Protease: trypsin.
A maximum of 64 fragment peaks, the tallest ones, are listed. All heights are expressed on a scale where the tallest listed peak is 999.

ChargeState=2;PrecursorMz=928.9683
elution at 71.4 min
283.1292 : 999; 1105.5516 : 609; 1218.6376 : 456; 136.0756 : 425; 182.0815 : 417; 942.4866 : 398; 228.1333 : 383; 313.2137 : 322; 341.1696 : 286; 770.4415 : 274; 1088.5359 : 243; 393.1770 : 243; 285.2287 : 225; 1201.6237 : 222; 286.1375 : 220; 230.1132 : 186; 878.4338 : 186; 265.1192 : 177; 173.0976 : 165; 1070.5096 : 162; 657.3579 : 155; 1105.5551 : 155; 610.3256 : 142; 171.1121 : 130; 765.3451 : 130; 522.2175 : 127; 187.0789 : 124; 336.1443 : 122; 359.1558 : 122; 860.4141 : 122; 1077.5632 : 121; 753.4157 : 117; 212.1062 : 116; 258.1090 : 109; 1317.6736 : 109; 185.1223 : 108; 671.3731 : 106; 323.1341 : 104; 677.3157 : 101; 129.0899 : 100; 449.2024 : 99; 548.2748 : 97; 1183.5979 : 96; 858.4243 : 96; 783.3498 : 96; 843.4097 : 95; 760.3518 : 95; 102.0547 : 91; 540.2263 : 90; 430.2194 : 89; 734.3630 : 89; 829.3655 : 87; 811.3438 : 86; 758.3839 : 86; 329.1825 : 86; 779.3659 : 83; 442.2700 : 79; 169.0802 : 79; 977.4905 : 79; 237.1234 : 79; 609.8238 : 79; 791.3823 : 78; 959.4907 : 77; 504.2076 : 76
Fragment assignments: {"102.0547": "Imm-E", "136.0756": "Imm-Y", "171.1121": "b2", "182.0815": "y1", "228.1333": "b3", "230.1132": "internal GAT", "258.1090": "internal EGA", "265.1192": "y2-18", "283.1292": "y2", "286.1375": "internal IGD", "329.1825": "internal TNI", "359.1558": "internal EGAT", "393.1770": "y4-18", "442.2700": "b5", "449.2024": "internal IGDY", "522.2175": "y5-18", "540.2263": "y5", "657.3579": "b7", "753.4157": "b8-17", "770.4415": "b8", "942.4866": "b10", "1077.5632": "a11", "1088.5359": "b11-17", "1105.5516": "b11", "1201.6237": "b12-17", "1218.6376": "b12"}
Sequence: VAGITTNIGDYLVEGATY (confidence 0.99)
Modified residues: none
Theoretical neutral mass: 1855.9204 Da
Mass error: +0.9 ppm
Matched intensity: 59%
Cleavages seen: 11 of 17
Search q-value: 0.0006
Measured neutral mass: 1855.922 Da
Stretches of unproven order: V1-A2, I4-T5, T6-N7, G9-D10, E14-A16